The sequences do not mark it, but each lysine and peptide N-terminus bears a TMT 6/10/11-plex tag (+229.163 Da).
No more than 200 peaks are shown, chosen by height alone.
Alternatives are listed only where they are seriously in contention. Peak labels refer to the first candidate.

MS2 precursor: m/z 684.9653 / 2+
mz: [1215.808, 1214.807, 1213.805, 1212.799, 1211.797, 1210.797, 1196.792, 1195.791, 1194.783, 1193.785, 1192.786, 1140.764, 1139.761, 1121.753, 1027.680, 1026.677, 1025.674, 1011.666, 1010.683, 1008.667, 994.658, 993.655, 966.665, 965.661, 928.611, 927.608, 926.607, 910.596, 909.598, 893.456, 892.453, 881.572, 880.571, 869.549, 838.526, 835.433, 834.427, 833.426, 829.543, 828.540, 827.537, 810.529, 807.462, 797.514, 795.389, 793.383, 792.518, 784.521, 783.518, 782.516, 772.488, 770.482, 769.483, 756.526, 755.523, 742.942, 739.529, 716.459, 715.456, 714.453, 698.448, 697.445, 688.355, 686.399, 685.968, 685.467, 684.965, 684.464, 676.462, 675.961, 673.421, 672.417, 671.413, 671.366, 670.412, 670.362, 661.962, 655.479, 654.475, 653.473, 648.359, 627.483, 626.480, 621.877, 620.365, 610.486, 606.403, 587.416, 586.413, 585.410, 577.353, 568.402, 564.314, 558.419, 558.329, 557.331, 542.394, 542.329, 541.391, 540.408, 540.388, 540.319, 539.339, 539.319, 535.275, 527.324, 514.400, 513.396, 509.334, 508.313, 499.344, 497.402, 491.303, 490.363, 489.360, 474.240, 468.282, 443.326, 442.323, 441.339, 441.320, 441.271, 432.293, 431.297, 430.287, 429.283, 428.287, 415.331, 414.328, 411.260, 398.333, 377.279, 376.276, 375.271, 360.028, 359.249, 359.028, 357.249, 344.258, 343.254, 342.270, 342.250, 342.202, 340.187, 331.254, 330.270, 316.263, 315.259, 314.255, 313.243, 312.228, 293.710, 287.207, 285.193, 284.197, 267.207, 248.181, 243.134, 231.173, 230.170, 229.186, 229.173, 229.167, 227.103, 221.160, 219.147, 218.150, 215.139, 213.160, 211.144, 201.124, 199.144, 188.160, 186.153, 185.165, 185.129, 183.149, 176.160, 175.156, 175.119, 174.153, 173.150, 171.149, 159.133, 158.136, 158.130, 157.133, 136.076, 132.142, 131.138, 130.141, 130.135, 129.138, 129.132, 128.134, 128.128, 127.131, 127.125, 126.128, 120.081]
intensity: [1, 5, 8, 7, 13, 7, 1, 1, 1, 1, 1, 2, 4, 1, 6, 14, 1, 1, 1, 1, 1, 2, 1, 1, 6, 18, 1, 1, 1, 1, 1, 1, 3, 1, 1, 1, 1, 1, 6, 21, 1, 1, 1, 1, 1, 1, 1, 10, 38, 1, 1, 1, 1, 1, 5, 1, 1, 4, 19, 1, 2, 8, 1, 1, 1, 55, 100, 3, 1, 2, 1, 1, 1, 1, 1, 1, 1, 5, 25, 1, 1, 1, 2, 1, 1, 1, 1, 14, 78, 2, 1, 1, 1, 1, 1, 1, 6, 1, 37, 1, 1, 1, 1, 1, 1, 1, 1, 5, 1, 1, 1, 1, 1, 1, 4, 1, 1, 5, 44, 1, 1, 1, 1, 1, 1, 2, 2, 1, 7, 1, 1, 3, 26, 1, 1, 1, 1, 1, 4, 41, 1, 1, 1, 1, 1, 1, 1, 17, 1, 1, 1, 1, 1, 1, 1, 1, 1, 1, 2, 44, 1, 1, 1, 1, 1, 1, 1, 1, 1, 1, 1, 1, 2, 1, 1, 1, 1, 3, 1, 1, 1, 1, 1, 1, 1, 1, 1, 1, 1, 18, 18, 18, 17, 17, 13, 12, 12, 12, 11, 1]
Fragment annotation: 376.276 y_1; 489.360 y_2; 586.413 y_3; 715.456 y_4; 828.540 y_5; 927.608 y_6; 1026.677 y_7; 343.254 b_1; 442.323 b_2; 541.391 b_3; 654.475 b_4; 783.518 b_5; 880.571 b_6; 993.655 b_7; 359.249 y_1-NH3; 568.402 y_3-H2O; 697.445 y_4-H2O; 810.529 y_5-H2O; 909.598 y_6-H2O; 1008.667 y_7-H2O; 315.259 a_1; 414.328 a_2; 513.396 a_3; 626.480 a_4; 755.523 a_5; 965.661 a_7; 675.961 precursor-H2O 2+; 684.965 precursor 2+; 171.149 internal VV-CO; 183.149 internal PL-CO; 185.165 internal VL-CO; 199.144 internal VV; 211.144 internal PL; 213.160 internal VL; 215.139 internal LE-CO; 227.103 internal EP; 243.134 internal LE; 312.228 internal VVL; 340.187 internal LEP; 342.202 internal VLE; 441.271 internal VVLE; 230.170 intact tag; 126.128 reporter; 127.125 reporter; 127.131 reporter; 128.128 reporter; 128.134 reporter; 129.132 reporter; 129.138 reporter; 130.135 reporter; 130.141 reporter; 131.138 reporter; 132.142 reporter 13C; 231.173 intact tag 13C; 316.263 a_1 13C; 344.258 b_1 13C; 377.279 y_1 13C; 415.331 a_2 13C; 443.326 b_2 13C; 490.363 y_2 13C; 514.400 a_3 13C; 542.394 b_3 13C; 587.416 y_3 13C; 627.483 a_4 13C; 655.479 b_4 13C; 676.462 precursor-H2O 2+ 13C; 685.467 precursor 2+ 13C; 685.968 precursor 2+ 13C2; 698.448 y_4-H2O 13C; 716.459 y_4 13C; 756.526 a_5 13C; 784.521 b_5 13C; 829.543 y_5 13C; 881.572 b_6 13C; 910.596 y_6-H2O 13C; 928.611 y_6 13C; 966.665 a_7 13C; 994.658 b_7 13C; 1027.680 y_7 13C
Possible peptides:
* LVVLEPLK (prob. 0.99)
Modifications: only the fixed ones | Elemental formula: C60[13C]8H119N11[15N]2O15 | Calculated monoisotopic mass: 1367.9158 Da | Precursor error: +0.2 ppm | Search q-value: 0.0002 | Measured neutral mass: 1367.916 Da

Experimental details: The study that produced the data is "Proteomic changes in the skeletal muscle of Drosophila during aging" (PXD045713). Sample species: Drosophila melanogaster. Conditions of this sample: run type: fraction series; strain: w1118; material: thorax (skeletal muscle), male; mixed conditions: age 1 week and 8 weeks; fraction: 12. Peptides were produced with trypsin as the protease. Mass spectrometer Orbitrap Fusion, fragmentation HCD.